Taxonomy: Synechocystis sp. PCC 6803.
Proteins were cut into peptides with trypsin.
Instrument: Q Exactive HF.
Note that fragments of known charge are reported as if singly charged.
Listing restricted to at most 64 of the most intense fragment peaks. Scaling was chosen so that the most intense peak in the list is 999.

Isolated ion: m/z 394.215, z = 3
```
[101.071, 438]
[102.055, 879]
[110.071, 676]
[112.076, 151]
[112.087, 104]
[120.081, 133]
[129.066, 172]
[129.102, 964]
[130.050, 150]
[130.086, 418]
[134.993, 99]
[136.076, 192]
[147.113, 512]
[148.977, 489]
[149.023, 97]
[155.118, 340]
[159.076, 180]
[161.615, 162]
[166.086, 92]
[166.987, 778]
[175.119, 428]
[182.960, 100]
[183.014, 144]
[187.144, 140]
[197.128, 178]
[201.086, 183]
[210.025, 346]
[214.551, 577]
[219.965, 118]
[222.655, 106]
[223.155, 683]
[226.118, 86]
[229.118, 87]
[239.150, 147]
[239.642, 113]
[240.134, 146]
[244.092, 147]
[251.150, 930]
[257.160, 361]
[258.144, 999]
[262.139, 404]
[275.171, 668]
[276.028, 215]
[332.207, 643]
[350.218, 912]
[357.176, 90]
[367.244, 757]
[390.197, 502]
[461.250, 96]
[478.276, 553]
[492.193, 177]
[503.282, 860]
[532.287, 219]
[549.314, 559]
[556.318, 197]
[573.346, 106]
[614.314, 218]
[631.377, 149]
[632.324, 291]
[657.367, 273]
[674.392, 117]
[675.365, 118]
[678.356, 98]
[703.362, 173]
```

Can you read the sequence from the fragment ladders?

The precursor ion at m/z 394.215 carries charge 3+, so its neutral mass is 1179.623 Da.

y series | from C-terminus | start H2O + H+ (19.018):
y1 147.113: +128.095 = K
y2 275.171: +128.058 = Q
y3 390.197: +115.026 = D
y4 503.282: +113.085 = L/I
y5 632.324: +129.042 = E
y6 703.362: +71.038 = A
From the last y ion up to MH+: 477.27 = a stretch that the mass alone does not identify

b-ion ladder, read starting at the N-terminus, from a single proton (1.007):
b2 251.150: +250.143 = possibly H + L/I (order not shown)
b3 350.218: +99.068 = V
b4 478.276: +128.058 = Q
b5 549.314: +71.038 = A
b6 678.356: +129.042 = E

Partial sequence: <250.143>VQAELDQK. Leu and Ile weigh the same, so both are written L.

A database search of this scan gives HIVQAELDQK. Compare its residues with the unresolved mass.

Gap 250.143 -> HI (250.143)
Calculated mass 1179.625 Da; observed 1179.623 Da.

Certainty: almost certain, 99%
Fragment matches: 101.071 immonium Q; 102.055 immonium E; 110.071 immonium H; 129.102 y1-18; 130.086 y1-17; 147.113 y1; 201.086 int. AE; 223.155 a2; 229.118 int. LD; 239.642 b4^2; 244.092 int. DQ; 251.150 b2; 257.160 y2-18; 258.144 y2-17; 275.171 y2; 332.207 b3-18; 350.218 b3; 357.176 int. LDQ; 390.197 y3; 461.250 b4-17; 478.276 b4; 503.282 y4; 532.287 b5-17; 549.314 b5; 614.314 y5-18; 632.324 y5; 678.356 b6; 703.362 y6